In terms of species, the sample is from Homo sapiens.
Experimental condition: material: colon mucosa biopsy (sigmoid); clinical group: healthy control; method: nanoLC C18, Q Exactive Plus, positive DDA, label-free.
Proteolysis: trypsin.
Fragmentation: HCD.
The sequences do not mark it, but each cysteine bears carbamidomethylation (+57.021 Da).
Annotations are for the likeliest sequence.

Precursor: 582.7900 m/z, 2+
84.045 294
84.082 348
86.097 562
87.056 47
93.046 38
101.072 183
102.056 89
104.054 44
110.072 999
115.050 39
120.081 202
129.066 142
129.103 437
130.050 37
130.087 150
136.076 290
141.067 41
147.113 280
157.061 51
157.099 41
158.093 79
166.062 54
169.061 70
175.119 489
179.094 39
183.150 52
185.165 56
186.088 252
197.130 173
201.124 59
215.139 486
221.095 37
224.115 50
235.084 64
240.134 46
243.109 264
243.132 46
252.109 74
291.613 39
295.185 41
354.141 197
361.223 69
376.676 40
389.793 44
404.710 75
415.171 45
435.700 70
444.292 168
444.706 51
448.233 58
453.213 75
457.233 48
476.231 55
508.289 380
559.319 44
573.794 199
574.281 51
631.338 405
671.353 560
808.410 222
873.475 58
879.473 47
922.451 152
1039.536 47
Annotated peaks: y(1) = 175.119, y(3) = 361.223, y(4) = 508.289, y(5) = 671.353, y(6) = 808.410, y(6)^2 = 404.710, y(7) = 922.451, b(2) = 243.132, y(1)-17 = 158.093, y(7)-17^2 = 453.213, b(4)-18 = 476.231, a(1) = 102.056, a(2) = 215.139, precursor-18^2 = 573.794, precursor-17^2 = 574.281, NH-28 internal = 224.115, NH internal = 252.109, NHY internal = 415.171, imm(E-18) = 84.045, imm(L/I) = 86.097, imm(N) = 87.056, imm(H) = 110.072, imm(F) = 120.081, imm(Y) = 136.076
Top candidate: EINHYFSVR
Estimated confidence: 0.90
Modified residues: none; Formula: C53H77N15O15; Precursor mass error: -5.9 ppm; Residues the ladder does not order: E1-I2, S7-V8